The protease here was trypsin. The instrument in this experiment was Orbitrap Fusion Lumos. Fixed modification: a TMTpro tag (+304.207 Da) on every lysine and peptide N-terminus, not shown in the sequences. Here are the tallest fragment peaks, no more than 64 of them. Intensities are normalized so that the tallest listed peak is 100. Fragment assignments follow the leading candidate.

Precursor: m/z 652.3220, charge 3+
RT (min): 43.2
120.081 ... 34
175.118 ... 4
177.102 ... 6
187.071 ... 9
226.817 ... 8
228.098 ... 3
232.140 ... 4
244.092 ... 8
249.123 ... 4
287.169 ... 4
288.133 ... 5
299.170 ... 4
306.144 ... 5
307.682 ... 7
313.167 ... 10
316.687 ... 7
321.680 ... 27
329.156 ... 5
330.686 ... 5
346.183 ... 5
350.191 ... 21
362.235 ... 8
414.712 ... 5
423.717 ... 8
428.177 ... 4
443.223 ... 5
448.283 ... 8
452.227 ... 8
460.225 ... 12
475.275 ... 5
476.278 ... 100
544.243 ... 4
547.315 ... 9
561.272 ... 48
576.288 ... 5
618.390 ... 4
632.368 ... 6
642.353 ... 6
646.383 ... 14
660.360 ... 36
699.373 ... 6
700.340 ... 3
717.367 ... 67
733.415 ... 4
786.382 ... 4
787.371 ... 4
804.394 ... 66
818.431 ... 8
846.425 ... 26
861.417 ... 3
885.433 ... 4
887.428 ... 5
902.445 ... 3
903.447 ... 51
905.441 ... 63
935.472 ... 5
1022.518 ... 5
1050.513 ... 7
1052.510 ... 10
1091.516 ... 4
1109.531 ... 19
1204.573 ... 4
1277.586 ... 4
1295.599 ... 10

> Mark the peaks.
175.12 [y1 +R]; 232.14 [y2 +G]; 346.18 [y3 +N]; 460.23 [y4 +N]; 561.27 [y5 +T]; 717.37 [y7 +GV]; 804.39 [y8 +S]; 905.44 [y9 +T]; 1052.51 [y10 +F]; 1109.53 [y11 +G]; 362.24 [b1 +G]; 476.28 [b2 +N]; 660.36 [b4 +PS]; 846.43 [b6 +GE]; 903.45 [b7 +G]; 1050.51 [b8 +F]; 329.16 [y3-NH3]; 544.24 [y5-NH3]; 700.34 [y7-NH3]; 786.38 [y8-H2O]; 787.37 [y8-NH3]; 887.43 [y9-H2O]; 1091.52 [y11-H2O]; 642.35 [b4-H2O]; 699.37 [b5-H2O]; 885.43 [b7-H2O]; 448.28 [a2]; 632.37 [a4]; 818.43 [a6]; 1022.52 [a8]; 187.07 [internal GE]; 244.09 [internal GEG]; 249.12 [internal FT]; 288.13 [internal GFT-H2O]; 306.14 [internal GFT]; 428.18 [internal PSGEG]; 120.08 [imm F]

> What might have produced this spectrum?
GNPSGEGFTSGVTNNGR [confident, 99%]

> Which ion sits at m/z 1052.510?
The m/z 1052.510 peak is y10, meaning the last 10 residues (FTSGVTNNGR), charge 1+.

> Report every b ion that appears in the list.
b1, b2, b4, b6, b7 and b8.